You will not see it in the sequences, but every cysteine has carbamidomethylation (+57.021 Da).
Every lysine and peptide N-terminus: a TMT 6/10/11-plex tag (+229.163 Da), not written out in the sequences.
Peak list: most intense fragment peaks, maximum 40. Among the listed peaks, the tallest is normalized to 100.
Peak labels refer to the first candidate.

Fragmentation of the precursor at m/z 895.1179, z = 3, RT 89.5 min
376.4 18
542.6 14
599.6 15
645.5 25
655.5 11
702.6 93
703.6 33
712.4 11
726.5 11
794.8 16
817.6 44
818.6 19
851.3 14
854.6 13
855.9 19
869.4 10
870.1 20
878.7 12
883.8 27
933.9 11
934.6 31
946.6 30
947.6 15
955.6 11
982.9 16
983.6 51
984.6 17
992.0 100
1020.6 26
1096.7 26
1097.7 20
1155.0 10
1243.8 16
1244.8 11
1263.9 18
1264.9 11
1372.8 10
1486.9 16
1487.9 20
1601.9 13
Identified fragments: y1 +K 376.4, y4 +PTA 645.5, y5 +G 702.6, y6 +D 817.6, y7 +E 946.6, y8(2+) +H 542.6, y9(2+) +N 599.6, y12(2+) +FQD 794.8, y13(2+) +I 851.3, b4 655.5, b5 +A 726.5, b6 +Q 854.6, b7 +E 983.6, b8 +I 1096.7, b9 +F 1243.8, b11 +QD 1486.9, b13(2+) +NH 869.4, b14(2+) +E 933.9, b19(2+) 1155.0, a7 955.6, y5+i 703.6, y6+i 818.6, y7+i 947.6, b7+i 984.6, b8+i 1097.7, b9+i 1244.8
Leading candidate: D[Dehydrated]QVTAQEIFQDNHEDGPTAK, 0.50 or DQVT[Dehydrated]AQEIFQDNHEDGPTAK, 0.35
The doubt is over which residue is modified.
Species: Homo sapiens

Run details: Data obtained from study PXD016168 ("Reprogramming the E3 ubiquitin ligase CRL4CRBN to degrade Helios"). The biological source of the sample is Homo sapiens. Sample details: run type: fraction series; strain: Jurkat; material: cells; health: T-cell acute lymphoblastic leukemia cell line; time: 4 hours; tmt channels: vehicle (DMSO) x3, ALV1 1 µM, ALV2 1 µM; fraction: 18. The protease used was trypsin. MS2 spectra: CID, acquired on Orbitrap Fusion Lumos. Fragment masses are of low resolution, good to about 0.5 m/z.